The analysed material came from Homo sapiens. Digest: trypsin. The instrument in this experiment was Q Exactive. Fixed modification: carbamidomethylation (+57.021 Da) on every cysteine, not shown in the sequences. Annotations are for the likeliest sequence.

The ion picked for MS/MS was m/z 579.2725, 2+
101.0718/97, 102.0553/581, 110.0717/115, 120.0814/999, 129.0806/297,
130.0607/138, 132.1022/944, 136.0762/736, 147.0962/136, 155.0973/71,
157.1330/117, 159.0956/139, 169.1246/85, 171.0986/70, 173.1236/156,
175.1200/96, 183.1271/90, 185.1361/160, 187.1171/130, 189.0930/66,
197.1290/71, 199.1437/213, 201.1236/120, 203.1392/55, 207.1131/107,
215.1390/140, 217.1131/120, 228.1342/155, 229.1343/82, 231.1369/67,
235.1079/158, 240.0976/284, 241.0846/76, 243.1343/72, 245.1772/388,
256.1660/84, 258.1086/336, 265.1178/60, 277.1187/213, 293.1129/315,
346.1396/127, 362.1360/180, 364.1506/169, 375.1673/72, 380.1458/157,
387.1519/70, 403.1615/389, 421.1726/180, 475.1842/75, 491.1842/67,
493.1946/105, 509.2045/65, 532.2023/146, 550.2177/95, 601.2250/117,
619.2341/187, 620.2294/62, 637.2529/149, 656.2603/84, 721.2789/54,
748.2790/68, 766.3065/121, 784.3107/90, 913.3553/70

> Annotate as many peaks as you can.
y1 +I (132.10) | b2 +EQ (258.11) | b3 +Y (421.17) | b4 +E (550.22) | b5 +S (637.25) | b6 +F (784.31) | b7 +E (913.36) | b2-H2O (240.10) | b2-NH3 (241.08) | b3-H2O (403.16) | b4-H2O (532.20) | b5-H2O (619.23) | b5-NH3 (620.23) | b6-H2O (766.31) | a1 (102.06) | int(SF-CO) (207.11) | int(EI-CO) (215.14) | int(SF) (235.11) | int(EI) (243.13) | int(YE-CO) (265.12) | int(FE) (277.12) | int(YE) (293.11) | int(ESF-H2O) (346.14) | int(YES-H2O) (362.14) | int(ESF) (364.15) | int(YES) (380.15) | int(ESFE) (493.19) | imm. Q (101.07) | imm. F (120.08) | imm. Y (136.08)

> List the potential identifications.
EQYESFEII
Conf.: very strong, 99%
Could also be: none found

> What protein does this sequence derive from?
Desmocollin-2 (DSC2, Q02487), residues 204 to 212.